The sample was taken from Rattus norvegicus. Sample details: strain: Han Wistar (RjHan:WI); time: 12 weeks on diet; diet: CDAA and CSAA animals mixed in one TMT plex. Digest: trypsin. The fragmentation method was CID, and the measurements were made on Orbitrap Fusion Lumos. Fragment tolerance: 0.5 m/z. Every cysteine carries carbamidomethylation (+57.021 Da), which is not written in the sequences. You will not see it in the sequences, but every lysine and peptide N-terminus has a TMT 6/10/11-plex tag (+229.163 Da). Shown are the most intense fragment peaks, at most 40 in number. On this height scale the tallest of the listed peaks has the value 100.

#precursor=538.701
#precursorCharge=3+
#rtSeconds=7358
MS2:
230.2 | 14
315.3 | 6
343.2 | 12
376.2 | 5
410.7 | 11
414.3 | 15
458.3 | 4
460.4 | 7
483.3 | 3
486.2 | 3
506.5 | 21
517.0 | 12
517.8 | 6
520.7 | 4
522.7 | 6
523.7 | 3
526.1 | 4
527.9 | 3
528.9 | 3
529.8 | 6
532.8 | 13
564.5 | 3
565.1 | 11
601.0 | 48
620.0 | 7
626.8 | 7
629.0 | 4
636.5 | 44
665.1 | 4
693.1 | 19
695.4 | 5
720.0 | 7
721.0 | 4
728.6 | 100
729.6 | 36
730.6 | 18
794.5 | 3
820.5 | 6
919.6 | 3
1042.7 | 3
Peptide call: IAPALVSKK
Estimated confidence: 99%
Intensity explained: 41%
Bond coverage: 6 of 8
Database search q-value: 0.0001
Order taken from the database: P3-A4, S7-K8
Interpreted peaks: 315.3 -> a1, 343.2 -> b1, 376.2 -> y1, 410.7 -> y3(2+), 414.3 -> b2, 460.4 -> y4(2+), 483.3 -> a3, 517.0 -> y5(2+), 532.8 -> precursor-H2O(3+), 601.0 -> y7(2+), 620.0 -> b8(2+), 636.5 -> y8(2+), 695.4 -> b5, 794.5 -> b6, 820.5 -> y3, 919.6 -> y4